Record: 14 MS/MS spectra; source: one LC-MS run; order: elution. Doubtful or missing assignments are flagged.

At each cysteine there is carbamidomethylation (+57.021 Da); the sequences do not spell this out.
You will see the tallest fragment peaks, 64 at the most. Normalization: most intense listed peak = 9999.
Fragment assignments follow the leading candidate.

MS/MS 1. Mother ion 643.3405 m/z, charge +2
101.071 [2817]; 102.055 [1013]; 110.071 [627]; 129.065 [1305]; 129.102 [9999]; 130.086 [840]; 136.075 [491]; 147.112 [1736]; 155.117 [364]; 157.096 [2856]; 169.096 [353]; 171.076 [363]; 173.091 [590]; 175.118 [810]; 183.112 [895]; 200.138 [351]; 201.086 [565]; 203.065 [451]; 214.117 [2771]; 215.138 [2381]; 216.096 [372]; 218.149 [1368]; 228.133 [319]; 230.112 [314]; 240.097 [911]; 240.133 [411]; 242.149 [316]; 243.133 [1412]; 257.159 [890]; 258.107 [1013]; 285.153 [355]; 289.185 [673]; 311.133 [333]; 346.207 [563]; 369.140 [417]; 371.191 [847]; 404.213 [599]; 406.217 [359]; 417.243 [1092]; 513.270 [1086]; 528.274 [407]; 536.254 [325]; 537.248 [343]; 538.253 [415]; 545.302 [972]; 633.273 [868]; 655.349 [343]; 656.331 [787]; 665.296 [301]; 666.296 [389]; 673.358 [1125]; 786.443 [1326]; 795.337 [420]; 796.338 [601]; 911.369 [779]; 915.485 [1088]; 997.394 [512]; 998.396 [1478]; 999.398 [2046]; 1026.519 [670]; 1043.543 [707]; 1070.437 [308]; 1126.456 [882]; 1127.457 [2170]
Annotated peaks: 147.11 = y1 +K, 218.15 = y2 +A, 346.21 = y3 +Q, 417.24 = y4 +A, 545.30 = y5 +Q, 673.36 = y6 +Q, 786.44 = y7 +L, 915.49 = y8 +E, 1043.54 = y9 +Q, 243.13 = b2 +LE, 371.19 = b3 +Q, 129.10 = y1-18, 130.09 = y1-17, 200.14 = y2-18, 528.27 = y5-17, 656.33 = y6-17, 1026.52 = y9-17, 513.27 = y9-18(2+), 215.14 = a2, 101.07 = imm(Q), 102.06 = imm(E)
Proposed sequence: LEQELQQAQAK (prob. 0.99)

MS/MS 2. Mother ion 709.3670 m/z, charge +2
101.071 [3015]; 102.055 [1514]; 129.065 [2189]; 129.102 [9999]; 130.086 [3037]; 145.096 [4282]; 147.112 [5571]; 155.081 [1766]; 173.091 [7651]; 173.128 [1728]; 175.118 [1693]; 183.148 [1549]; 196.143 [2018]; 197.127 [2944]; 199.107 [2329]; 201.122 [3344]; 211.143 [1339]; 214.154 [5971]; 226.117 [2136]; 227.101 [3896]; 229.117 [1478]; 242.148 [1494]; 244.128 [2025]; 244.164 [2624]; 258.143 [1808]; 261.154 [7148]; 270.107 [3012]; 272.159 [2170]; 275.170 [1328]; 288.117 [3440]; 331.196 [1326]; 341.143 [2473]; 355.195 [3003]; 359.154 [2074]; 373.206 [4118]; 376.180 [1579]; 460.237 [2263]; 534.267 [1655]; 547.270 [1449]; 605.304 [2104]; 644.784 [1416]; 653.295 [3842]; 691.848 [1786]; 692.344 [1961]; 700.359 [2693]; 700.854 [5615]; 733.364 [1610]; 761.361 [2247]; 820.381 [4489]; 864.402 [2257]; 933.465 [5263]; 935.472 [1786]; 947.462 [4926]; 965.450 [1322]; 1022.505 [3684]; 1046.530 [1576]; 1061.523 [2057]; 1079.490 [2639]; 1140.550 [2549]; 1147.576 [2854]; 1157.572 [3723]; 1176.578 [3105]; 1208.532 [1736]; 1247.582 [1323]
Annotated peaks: 147.11 = y1 +K, 261.15 = y2 +N, 376.18 = y3 +D, 1176.58 = y10, 242.15 = b2 +QI, 1157.57 = b10, 129.10 = y1-18, 130.09 = y1-17, 244.13 = y2-17, 359.15 = y3-17, 1140.55 = b10-17, 101.07 = a1, 214.15 = a2, 700.36 = precursor-18(2+), 700.85 = precursor-17(2+), 102.06 = imm(E)
Proposed sequence: QISSLRDELDNK (prob. 0.90)
Probable co-eluting peptide: LPENTMQAMQQK (2+, m/z 709.84): 211.14 = b2, 275.17 = y2, 534.27 = y4, 605.30 = y5, 733.36 = y6, 864.40 = y7, 965.45 = y8, 1079.49 = y9, 1208.53 = y10

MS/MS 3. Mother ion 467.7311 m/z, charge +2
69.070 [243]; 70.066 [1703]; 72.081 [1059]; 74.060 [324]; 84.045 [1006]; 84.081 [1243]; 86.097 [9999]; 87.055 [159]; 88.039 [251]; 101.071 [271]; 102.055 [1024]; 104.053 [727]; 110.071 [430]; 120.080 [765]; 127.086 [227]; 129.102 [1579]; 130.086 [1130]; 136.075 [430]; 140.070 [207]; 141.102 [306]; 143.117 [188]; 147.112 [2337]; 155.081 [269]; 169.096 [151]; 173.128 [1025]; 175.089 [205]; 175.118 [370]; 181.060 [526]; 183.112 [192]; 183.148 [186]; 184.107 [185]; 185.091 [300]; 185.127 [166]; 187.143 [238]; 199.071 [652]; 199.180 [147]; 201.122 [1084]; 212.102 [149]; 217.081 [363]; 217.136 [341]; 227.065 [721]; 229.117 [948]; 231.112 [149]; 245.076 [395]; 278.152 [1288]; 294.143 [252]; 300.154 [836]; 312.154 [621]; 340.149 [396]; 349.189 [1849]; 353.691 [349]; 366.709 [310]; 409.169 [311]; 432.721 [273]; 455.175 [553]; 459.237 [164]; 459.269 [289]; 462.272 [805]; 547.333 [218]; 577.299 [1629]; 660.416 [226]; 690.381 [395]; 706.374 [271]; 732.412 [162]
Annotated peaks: 147.11 = y1 +K, 278.15 = y2 +M, 349.19 = y3 +A, 462.27 = y4 +I, 577.30 = y5 +D, 690.38 = y6 +I, 245.08 = b2 +ED, 129.10 = y1-18, 130.09 = y1-17, 227.07 = b2-18, 340.15 = b3-18, 455.18 = b4-18, 102.06 = a1, 217.08 = a2, 185.13 = internal-IA, 201.12 = internal-DI-28, 229.12 = internal-DI, 300.15 = internal-DIA, 84.05 = imm(E-18), 84.08 = imm(K-17), 86.10 = imm(L/I), 88.04 = imm(D), 104.05 = imm(M)
Proposed sequence: EDIDIAMK (prob. 0.99)

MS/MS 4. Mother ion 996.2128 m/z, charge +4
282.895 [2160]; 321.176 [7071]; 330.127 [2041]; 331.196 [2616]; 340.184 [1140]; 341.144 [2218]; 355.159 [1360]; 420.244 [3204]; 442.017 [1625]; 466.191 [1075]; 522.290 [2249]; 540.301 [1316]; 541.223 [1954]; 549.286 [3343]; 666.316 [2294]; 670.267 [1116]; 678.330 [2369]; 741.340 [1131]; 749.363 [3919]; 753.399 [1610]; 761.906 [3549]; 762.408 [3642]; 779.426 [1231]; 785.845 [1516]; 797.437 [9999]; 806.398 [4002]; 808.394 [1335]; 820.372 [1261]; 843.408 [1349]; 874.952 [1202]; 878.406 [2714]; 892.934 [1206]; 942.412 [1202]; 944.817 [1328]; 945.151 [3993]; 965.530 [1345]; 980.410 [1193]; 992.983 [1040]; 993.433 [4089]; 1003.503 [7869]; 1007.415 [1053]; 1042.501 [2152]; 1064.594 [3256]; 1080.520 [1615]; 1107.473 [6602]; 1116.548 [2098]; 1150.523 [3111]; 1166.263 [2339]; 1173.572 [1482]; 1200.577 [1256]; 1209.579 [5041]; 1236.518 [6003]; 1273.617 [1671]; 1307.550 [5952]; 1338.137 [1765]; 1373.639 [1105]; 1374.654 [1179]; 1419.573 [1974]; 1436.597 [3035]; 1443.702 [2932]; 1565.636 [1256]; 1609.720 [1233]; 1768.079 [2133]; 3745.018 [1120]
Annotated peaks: 321.18 = y3 +SSK, 420.24 = y4 +V, 549.29 = y5 +E, 678.33 = y6 +E, 749.36 = y7 +A, 878.41 = y8 +E, 993.43 = y9 +D, 1107.47 = y10 +N, 1236.52 = y11 +E, 1307.55 = y12 +A, 1436.60 = y13 +E, 1565.64 = y14 +E, 797.44 = b7, 965.53 = b9 +PA, 1064.59 = b10 +V, 761.91 = b14(2+), 874.95 = b16(2+) +PE, 1003.50 = b18(2+) +QE, 1116.55 = b20(2+) +PE, 1173.57 = b21(2+) +N, 806.40 = b22(3+) +A, 1273.62 = b23(2+) +E, 1338.14 = b24(2+) +E, 1373.64 = b25(2+) +A, 1419.57 = y13-17, 779.43 = b7-18, 753.40 = b14-17(2+), 1200.58 = b22-17(2+), 330.13 = internal-AEE, 340.18 = internal-EPI, 341.14 = internal-PEN, 355.16 = internal-PEQ, 540.30 = internal-PIESI, 541.22 = internal-PENAE, 670.27 = internal-PENAEE, 762.41 = b14(2+) M+1
Proposed sequence: KEPIESIPAVSNKEPEQEPENAEEAENDEAEEVSSK (prob. 0.99)

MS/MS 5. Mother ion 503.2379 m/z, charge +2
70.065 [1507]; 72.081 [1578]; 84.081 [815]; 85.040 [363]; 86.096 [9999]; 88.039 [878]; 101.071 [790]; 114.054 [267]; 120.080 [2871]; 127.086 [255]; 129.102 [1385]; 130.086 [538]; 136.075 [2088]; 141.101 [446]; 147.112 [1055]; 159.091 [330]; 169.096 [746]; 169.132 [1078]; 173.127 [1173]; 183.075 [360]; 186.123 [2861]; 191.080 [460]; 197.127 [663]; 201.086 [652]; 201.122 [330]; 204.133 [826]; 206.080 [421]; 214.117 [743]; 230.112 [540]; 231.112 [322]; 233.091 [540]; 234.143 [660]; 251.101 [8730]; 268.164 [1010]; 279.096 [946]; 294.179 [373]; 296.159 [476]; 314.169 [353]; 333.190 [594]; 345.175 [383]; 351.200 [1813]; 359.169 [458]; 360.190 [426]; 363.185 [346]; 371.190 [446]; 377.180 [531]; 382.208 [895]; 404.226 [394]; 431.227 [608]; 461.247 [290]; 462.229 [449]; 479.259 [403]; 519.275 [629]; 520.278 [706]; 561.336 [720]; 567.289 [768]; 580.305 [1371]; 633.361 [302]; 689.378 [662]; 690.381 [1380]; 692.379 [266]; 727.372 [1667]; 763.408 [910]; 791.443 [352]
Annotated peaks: 147.11 = y1 +K, 204.13 = y2 +G, 351.20 = y3 +F, 479.26 = y4 +Q, 580.31 = y5 +T, 727.37 = y6 +F, 279.10 = b2 +DY, 129.10 = y1-18, 130.09 = y1-17, 186.12 = y2-18, 333.19 = y3-18, 461.25 = y4-18, 462.23 = y4-17, 88.04 = a1, 251.10 = a2, 359.17 = internal-FTQ-18, 377.18 = internal-FTQ, 84.08 = imm(K-17), 101.07 = imm(Q), 120.08 = imm(F), 136.08 = imm(Y)
Proposed sequence: DYFTQFGK (prob. 0.99)

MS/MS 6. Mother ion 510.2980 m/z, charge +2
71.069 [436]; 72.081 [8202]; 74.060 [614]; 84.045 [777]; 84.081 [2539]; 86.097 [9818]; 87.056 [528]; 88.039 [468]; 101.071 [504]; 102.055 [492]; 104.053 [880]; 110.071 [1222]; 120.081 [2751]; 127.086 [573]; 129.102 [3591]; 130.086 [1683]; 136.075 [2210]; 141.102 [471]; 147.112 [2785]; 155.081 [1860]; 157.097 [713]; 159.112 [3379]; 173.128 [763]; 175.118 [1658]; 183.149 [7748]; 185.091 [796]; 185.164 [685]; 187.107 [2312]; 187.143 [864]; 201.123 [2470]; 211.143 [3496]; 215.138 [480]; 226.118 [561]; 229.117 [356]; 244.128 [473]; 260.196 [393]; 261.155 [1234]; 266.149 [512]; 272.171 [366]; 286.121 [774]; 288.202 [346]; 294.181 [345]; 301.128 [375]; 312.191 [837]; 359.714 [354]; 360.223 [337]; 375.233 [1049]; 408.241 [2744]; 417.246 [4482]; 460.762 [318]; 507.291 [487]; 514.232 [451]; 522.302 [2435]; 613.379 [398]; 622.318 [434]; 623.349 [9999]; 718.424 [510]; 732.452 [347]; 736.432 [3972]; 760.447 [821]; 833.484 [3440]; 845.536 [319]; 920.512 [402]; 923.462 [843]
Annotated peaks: 147.11 = y1 +K, 833.48 = y7, 417.25 = y7(2+), 920.51 = y8 +S, 460.76 = y8(2+), 187.11 = b2 +VS, 129.10 = y1-18, 130.09 = y1-17, 159.11 = a2, 72.08 = imm(V), 84.08 = imm(K-17), 86.10 = imm(L/I), 87.06 = imm(N), 136.08 = imm(Y)
Proposed sequence: VSALYKNPK (prob. 0.65) or VSALYKPNK (prob. 0.05) or other (prob. 0.30)

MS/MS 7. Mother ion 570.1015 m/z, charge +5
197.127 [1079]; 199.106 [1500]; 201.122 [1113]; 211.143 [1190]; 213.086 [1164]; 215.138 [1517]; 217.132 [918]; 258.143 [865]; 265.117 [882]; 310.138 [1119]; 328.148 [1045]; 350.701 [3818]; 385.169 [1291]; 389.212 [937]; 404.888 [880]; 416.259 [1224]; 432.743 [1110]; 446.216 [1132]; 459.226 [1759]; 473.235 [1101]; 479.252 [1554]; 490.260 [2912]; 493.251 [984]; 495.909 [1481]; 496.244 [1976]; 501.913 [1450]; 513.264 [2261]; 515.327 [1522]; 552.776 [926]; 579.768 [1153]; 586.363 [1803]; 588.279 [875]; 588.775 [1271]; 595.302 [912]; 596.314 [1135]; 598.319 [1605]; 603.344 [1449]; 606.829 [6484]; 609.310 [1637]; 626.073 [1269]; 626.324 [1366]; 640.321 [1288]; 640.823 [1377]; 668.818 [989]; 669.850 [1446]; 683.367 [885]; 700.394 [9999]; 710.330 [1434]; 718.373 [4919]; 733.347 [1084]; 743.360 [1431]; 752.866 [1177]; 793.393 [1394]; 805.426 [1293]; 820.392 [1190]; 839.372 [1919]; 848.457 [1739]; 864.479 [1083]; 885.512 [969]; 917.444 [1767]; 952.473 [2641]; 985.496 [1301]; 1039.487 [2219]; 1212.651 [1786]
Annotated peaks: 389.21 = y3 +NQK, 490.26 = y4 +T, 603.34 = y5 +I, 700.39 = y6 +P, 350.70 = y6(2+), 885.51 = y8 +GK, 1212.65 = y11 +PTE, 606.83 = y11(2+), 404.89 = y11(3+), 258.14 = y2-17, 473.24 = y4-17, 683.37 = y6-17, 598.32 = y11-17(2+), 213.09 = b2-17, 446.22 = b8-18(2+), 640.32 = b11-18(2+), 752.87 = b13-17(2+), 310.14 = internal-PTE-18, 328.15 = internal-PTE, 385.17 = internal-PTEG, 513.26 = internal-PTEGK, 640.82 = b11-18(2+) M+1
Proposed sequence: QTVQDTVHIFQHSIPTEGKPITNQK (prob. 0.90)

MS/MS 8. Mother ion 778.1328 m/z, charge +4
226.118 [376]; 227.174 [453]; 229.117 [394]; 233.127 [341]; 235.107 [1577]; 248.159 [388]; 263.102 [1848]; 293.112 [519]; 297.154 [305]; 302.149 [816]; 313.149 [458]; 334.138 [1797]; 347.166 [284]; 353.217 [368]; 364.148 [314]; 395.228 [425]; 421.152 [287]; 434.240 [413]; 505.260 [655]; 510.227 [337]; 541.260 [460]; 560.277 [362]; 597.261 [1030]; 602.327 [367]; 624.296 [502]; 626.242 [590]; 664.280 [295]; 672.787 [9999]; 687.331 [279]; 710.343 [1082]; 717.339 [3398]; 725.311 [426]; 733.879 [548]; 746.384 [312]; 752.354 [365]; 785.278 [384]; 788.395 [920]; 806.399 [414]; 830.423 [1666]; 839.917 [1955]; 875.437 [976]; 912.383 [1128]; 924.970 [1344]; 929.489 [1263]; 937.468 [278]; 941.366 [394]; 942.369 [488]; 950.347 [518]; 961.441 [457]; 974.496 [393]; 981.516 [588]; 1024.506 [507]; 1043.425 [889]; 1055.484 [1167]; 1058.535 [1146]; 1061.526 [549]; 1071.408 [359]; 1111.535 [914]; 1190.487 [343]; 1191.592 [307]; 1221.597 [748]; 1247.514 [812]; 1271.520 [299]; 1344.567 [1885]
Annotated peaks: 733.88 = y12(2+), 839.92 = y14(2+) +PD, 560.28 = y14(3+), 875.44 = y15(2+) +A, 924.97 = y16(2+) +V, 981.52 = y17(2+) +I, 1061.53 = y18(2+) +C, 1191.59 = y20(2+) +PY
Proposed sequence: VVETDPSPYCIVAPDTVIHCEGEPIRR (prob. 0.90)

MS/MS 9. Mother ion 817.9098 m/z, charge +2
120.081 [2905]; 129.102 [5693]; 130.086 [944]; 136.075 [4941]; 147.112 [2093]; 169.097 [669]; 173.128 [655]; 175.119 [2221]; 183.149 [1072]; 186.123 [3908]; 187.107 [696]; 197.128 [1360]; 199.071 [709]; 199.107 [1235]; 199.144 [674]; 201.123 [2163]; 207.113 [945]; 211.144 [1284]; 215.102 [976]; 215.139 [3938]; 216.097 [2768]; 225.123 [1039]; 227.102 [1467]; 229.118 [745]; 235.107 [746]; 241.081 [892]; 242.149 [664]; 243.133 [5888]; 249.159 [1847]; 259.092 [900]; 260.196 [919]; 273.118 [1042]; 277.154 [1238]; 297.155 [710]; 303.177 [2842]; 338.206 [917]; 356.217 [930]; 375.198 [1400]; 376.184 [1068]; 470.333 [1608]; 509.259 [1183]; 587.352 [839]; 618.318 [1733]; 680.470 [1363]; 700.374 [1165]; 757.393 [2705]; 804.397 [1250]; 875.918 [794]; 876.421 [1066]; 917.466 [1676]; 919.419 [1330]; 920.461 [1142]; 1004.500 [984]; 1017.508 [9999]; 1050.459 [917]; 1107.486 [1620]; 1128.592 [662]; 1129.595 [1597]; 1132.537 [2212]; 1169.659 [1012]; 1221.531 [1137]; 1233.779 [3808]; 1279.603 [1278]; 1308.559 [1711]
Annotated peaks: 175.12 = y1 +R, 700.37 = y6, 757.39 = y7 +G, 920.46 = y8 +Y, 1017.51 = y9 +P, 509.26 = y9(2+), 1132.54 = y10 +D, 1279.60 = y11 +F, 243.13 = b2 +EL, 356.22 = b3 +L, 618.32 = b5 +FD, 225.12 = b2-18, 338.21 = b3-18, 215.14 = a2, 376.18 = internal-LFD, 120.08 = imm(F), 136.08 = imm(Y)
Proposed sequence: ELLFDPYGPNTNVR (prob. 0.99)
Probable co-eluting peptide: VDISNGMDWSLDQR (2+, m/z 818.38): 215.10 = b2, 303.18 = y2, 804.40 = y6, 919.42 = y7, 1050.46 = y8, 1107.49 = y9, 1221.53 = y10, 1308.56 = y11

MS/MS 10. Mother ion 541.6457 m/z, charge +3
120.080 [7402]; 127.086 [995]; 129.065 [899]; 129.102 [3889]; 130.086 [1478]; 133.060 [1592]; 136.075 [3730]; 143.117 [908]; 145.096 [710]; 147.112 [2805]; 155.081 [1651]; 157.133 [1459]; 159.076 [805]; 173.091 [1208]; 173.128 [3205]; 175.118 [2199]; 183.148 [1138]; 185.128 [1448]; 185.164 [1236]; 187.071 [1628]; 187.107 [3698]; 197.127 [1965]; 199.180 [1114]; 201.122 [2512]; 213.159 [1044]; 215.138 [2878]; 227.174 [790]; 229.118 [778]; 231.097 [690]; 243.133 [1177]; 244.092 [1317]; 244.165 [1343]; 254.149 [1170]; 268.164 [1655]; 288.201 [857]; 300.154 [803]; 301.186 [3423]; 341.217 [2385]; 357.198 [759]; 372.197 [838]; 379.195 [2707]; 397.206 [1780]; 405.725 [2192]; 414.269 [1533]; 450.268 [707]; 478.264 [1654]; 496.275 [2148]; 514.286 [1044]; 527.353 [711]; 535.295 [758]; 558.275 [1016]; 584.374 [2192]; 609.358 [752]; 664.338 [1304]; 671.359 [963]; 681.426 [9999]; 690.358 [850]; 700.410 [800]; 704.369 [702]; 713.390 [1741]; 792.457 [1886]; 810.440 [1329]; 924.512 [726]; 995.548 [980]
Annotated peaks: 147.11 = y1 +K, 244.17 = y2 +P, 301.19 = y3 +G, 414.27 = y4 +L, 527.35 = y5 +L, 584.37 = y6 +G, 681.43 = y7 +P, 341.22 = y7(2+), 924.51 = y9 +DQ, 995.55 = y10 +A, 243.13 = b2 +EL, 514.29 = b5 +ATV, 129.10 = y1-18, 130.09 = y1-17, 792.46 = y8-17, 397.21 = b4-18, 496.28 = b5-18, 609.36 = b6-18, 215.14 = a2, 268.16 = internal-PGL, 300.15 = internal-LAD
Proposed sequence: ELATVLADQPGLLGPK via the M+1 peak (prob. 0.90)

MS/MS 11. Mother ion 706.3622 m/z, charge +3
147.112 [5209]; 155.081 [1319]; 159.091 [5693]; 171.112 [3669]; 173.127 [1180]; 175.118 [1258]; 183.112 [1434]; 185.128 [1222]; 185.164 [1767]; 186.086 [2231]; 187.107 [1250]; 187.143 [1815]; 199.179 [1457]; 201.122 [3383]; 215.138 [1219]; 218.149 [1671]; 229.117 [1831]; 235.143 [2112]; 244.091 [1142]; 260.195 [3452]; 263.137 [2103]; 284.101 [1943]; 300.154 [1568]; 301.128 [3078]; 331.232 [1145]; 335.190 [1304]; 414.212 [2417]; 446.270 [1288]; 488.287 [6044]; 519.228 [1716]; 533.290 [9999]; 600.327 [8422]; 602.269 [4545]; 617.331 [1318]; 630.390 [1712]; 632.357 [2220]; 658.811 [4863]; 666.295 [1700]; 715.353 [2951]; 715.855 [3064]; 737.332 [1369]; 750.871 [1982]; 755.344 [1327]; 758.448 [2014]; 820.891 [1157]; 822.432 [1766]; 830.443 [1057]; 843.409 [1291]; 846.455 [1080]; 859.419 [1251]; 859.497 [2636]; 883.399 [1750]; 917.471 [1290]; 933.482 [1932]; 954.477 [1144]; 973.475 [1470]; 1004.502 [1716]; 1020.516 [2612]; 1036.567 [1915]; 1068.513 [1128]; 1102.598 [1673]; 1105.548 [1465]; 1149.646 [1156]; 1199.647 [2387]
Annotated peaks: 147.11 = y1 +K, 260.20 = y2 +L, 488.29 = y4 +PM, 617.33 = y5 +E, 830.44 = y7 +NV, 917.47 = y8 +S, 1004.50 = y9 +S, 1105.55 = y10 +T, 301.13 = b2 +WN, 414.21 = b3 +L, 284.10 = b2-17, 159.09 = imm(W)
Proposed sequence: WNLLQGQTATSSNVEPMLK (prob. 0.99)
Probable co-eluting peptide: EGAAHAFAQYNMDQFTLAK (3+, m/z 705.00): 218.15 = y2, 331.23 = y3, 755.34 = b8, 822.43 = y7, 883.40 = b9

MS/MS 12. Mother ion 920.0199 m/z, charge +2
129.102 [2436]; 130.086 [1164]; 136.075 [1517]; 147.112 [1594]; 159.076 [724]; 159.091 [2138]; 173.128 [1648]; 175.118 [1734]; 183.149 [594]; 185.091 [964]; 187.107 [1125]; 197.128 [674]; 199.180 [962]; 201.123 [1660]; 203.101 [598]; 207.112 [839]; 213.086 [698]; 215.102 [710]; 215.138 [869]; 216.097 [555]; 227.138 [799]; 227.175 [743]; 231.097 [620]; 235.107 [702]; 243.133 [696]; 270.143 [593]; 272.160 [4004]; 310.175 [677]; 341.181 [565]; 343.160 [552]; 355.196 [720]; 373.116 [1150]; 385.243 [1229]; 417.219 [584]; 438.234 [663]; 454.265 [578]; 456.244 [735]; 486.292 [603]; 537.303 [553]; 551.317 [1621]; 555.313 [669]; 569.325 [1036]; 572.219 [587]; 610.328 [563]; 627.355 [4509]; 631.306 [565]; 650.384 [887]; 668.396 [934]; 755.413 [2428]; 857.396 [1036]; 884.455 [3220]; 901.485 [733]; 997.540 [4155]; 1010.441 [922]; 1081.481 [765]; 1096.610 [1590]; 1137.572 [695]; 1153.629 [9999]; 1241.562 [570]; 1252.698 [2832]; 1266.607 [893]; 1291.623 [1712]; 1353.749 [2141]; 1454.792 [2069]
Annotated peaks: 175.12 = y1 +R, 417.22 = y4 +GNA, 627.36 = y6 +PL, 755.41 = y7 +Q, 884.46 = y8 +E, 997.54 = y9 +L, 1096.61 = y10 +V, 1153.63 = y11 +G, 1252.70 = y12 +V, 1353.75 = y13 +T, 1454.79 = y14 +T, 159.08 = b2 +SA, 272.16 = b3 +I, 385.24 = b4 +L, 486.29 = b5 +T, 610.33 = y6-17, 569.33 = b6-18, 668.40 = b7-18, 173.13 = internal-TV-28, 185.09 = internal-TT-18, 197.13 = internal-LT-18, 199.18 = internal-IL-28, 201.12 = internal-TV, 203.10 = internal-TT, 215.14 = internal-LT, 227.18 = internal-IL, 243.13 = internal-LE
Proposed sequence: SAILTTVGVLEQPLGNAR (prob. 0.99)

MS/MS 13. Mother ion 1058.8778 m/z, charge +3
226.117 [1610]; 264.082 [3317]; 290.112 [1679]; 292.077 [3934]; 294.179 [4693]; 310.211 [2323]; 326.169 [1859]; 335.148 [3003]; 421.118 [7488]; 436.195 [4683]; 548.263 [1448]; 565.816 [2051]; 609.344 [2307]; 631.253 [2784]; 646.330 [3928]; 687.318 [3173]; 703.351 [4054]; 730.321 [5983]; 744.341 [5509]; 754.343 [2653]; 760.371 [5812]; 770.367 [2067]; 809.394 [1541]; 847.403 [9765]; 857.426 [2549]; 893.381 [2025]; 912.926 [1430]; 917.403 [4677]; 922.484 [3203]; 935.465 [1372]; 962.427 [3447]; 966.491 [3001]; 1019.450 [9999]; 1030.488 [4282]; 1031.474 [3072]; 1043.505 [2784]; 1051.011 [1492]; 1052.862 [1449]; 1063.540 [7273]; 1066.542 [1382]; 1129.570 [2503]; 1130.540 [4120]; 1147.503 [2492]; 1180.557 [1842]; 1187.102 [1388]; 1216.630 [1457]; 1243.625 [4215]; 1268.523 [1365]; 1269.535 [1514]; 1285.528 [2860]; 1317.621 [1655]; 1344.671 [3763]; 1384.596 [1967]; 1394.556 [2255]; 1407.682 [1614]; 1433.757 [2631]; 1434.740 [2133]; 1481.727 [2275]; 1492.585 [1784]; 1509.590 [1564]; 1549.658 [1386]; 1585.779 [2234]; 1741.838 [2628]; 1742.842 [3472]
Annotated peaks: 687.32 = y6, 744.34 = y7 +G, 857.43 = y8 +L, 1043.51 = y9 +W, 1130.54 = y10 +S, 1243.63 = y11 +L, 1344.67 = y12 +T, 1481.73 = y13 +H, 1741.84 = y15 +PY, 609.34 = b5, 565.82 = b10(2+), 1433.76 = b13 +MAT, 966.49 = b17(2+), 1066.54 = b19(2+) +LS, 1052.86 = precursor-18(3+), 294.18 = internal-PPV, 326.17 = internal-PVE, 1742.84 = y15 M+1
Proposed sequence: NRPQLPPVEVMATPYHTLSWLGPPCASR (prob. 0.90)

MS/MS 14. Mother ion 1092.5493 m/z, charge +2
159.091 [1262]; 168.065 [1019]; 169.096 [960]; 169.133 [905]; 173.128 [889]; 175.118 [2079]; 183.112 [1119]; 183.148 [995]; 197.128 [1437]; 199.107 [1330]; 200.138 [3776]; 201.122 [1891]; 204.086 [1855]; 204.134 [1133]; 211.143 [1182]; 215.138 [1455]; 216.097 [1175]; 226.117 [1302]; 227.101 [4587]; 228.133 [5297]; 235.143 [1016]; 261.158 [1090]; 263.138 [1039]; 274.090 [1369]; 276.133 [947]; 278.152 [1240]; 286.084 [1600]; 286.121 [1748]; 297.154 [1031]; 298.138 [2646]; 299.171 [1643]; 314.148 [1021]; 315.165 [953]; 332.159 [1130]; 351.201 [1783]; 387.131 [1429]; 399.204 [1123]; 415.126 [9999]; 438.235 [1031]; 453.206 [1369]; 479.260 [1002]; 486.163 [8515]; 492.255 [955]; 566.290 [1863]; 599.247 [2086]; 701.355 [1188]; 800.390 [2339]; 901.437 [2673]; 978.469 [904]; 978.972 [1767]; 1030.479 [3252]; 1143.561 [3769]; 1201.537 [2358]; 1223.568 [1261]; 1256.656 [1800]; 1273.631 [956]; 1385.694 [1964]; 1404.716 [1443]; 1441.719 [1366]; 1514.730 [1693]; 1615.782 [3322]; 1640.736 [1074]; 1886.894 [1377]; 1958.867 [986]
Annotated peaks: 204.13 = y2 +GK, 351.20 = y3 +F, 479.26 = y4 +Q, 566.29 = y5 +S, 800.39 = y7 +SF, 901.44 = y8 +T, 1030.48 = y9 +E, 1143.56 = y10 +L, 1256.66 = y11 +I, 1385.69 = y12 +E, 1514.73 = y13 +E, 1615.78 = y14 +T, 978.97 = y18(2+), 228.13 = b2 +NL, 299.17 = b3 +A, 453.21 = b5-17, 200.14 = a2
Proposed sequence: NLANGVTEEILETSFSQFGK (prob. 0.99)

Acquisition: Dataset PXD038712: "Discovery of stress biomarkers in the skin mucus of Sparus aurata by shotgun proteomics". Taxon: Sparus aurata. Conditions of this sample: material: skin mucus; treatment: hypoxia. Proteolysis: trypsin. Measurements were performed with Q Exactive as the instrument.